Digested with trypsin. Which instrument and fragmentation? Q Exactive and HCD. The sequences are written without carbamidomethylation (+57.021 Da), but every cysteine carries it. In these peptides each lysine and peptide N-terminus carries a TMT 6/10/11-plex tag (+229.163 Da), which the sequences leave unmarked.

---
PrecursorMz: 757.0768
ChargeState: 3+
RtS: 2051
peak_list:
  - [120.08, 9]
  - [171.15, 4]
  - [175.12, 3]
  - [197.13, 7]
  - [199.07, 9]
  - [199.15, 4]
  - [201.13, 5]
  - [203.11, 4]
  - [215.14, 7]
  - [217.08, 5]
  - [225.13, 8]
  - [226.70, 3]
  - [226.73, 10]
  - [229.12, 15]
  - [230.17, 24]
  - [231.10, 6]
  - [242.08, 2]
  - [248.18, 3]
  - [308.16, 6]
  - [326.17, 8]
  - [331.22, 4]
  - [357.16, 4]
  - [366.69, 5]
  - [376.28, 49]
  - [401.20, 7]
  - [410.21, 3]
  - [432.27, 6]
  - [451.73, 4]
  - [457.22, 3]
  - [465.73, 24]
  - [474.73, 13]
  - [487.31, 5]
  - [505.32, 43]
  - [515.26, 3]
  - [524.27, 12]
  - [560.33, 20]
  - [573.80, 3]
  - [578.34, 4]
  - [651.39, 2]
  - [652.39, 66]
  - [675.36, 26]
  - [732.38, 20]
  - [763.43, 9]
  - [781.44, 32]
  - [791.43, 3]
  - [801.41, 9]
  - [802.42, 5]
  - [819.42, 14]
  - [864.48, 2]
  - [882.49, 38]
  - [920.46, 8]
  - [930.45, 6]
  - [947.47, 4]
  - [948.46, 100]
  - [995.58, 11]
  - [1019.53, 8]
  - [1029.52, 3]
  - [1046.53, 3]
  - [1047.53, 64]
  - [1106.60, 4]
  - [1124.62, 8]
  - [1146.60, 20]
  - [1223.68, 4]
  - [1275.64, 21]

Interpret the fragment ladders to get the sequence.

Precursor neutral mass is 2268.209 Da (m/z 757.0768, charge state 3+).

y ladder, starting at 19.018 for water plus a proton, read from the C-terminus:
y1 376.28: +357.26 = K(+229.16)
y2 505.32: +129.04 = E
y3 652.39: +147.07 = F
y4 781.44: +129.05 = E
y5 882.49: +101.05 = T
y6 995.58: +113.09 = L/I
y7 1124.62: +129.04 = E
y8 1223.68: +99.06 = V
Step from the final y ion to the whole peptide (MH+): 1045.54 = a gap that this step does not resolve

With a proton (1.007) as the starting point, the b ladder from the N-terminus reads:
b1 331.22: +330.21 = T with the terminal +229.16
b2 432.27: +101.05 = T
b3 560.33: +128.06 = Q
b ion 947.47: +387.14 = a gap that this step does not resolve

Joining the ladders at b 947.47 and y 1223.68: 99.07 = V

These steps get as far as TTQ<gap 387.14>VVELTEFEK, leaving the gaps open. I and L are not distinguished.

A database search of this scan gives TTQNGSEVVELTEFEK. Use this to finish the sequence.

NGSE weighs 387.139, for the gap of 387.14.
Whole peptide: calculated 2268.189 Da, measured 2268.209.

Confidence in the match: high
Peak annotations: y3+ 652.39 | y1+ 376.28 | y2+ 505.32 | y5+ 882.49 | y4+ 781.44 | intact tag 230.17 | b3+ 560.33 | y6+ 995.58 | y4-H2O+ 763.43 | imm F 120.08 | b6-NH3+ 801.41 | y7+ 1124.62 | b2+ 432.27 | b7-NH3+ 930.45 | y2-H2O+ 487.31 | b6-NH3+ 13C 802.42 | b7+ 947.47 | b1+ 331.22 | y8+ 1223.68 | y7-H2O+ 1106.60 | b8-NH3+ 1029.52 | y5-H2O+ 864.48